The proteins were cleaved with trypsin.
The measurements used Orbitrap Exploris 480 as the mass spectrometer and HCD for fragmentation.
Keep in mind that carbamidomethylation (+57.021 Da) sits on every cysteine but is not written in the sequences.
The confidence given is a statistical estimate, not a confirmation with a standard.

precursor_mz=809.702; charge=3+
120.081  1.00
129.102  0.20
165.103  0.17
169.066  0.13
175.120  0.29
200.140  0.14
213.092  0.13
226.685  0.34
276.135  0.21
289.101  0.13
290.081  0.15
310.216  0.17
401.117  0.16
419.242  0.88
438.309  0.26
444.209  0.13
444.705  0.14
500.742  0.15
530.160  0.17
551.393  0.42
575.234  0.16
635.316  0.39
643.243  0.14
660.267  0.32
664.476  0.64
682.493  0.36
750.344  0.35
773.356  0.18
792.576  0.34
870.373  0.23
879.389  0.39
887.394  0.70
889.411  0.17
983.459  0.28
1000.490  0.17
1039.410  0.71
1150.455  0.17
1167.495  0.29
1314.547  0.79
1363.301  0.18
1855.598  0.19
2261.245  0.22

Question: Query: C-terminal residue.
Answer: The residue is arginine (R).

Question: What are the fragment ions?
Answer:
* 175.120 = y1
* 419.242 = y3
* 635.316 = y5
* 750.344 = y6
* 879.389 = y7
* 1039.410 = y8
* 1167.495 = y9
* 1314.547 = y10
* 289.101 = b2
* 660.267 = b5
* 773.356 = b6
* 887.394 = b7
* 1000.490 = b8
* 1150.455 = y9-NH3
* 575.234 = y9-H2O 2+
* 401.117 = b3-NH3
* 530.160 = b4-NH3
* 643.243 = b5-NH3
* 870.373 = b7-NH3
* 983.459 = b8-NH3
* 276.135 = internal FQ
* 290.081 = internal CE
* 120.081 = imm(F)

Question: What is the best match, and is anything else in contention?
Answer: QCEELLNLIFQCEDSEPFR, 99%

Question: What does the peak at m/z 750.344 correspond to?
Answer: The peak at m/z 750.344 is assigned to y6, which represents the last 6 residues (DSEPFR), charge 1+.